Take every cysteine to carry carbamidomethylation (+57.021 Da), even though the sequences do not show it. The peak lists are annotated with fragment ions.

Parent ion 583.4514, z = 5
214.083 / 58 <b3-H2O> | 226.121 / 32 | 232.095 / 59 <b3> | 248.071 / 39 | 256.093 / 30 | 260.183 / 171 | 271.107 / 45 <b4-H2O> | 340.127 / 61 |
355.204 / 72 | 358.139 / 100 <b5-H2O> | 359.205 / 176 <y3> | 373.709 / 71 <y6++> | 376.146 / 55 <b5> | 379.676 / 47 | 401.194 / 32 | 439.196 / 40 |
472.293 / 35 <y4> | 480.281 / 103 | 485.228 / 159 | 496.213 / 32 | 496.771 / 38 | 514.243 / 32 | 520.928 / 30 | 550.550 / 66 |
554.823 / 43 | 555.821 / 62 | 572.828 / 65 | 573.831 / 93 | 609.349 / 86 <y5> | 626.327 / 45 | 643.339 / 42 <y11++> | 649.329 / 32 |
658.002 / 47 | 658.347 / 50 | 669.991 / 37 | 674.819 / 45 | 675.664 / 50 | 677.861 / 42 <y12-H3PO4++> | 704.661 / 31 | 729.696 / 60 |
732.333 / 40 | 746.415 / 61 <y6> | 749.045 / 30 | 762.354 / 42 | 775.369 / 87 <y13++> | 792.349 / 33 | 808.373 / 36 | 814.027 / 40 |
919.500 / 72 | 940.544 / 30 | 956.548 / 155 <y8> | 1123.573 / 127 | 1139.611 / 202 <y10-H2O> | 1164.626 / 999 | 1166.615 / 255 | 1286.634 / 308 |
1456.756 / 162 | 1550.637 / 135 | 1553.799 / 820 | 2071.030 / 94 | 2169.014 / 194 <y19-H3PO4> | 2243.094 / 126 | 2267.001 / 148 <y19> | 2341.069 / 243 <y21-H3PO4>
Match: SGSGSVGN[Deamidated]GS[Phospho]SRYSPS[Phospho]QNSPIHHIPSR 90%
Modifications: deamidation on N8, phosphorylation on S10 and phosphorylation on S16; Molecular formula: C113H179N39O48P2; Calculated mass: 2912.2240 Da; Mass error: -1.2 ppm; Backbone bonds with an ion: 10 of 26; Taxon: Homo sapiens; Measured neutral mass: 2912.221 Da; Residues the ladder does not order: S1-S3, G4-S5, V6-N8, G9-S14, P15-S16, Q17-S19, P20-I21, P25-R27

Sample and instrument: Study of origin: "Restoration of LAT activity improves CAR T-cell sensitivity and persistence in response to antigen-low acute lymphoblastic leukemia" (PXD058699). Species sampled: Homo sapiens. Cleavage enzyme: trypsin. MS used: Q Exactive HF-X. Fragments with a clear isotope pattern were recalculated as singly charged ions.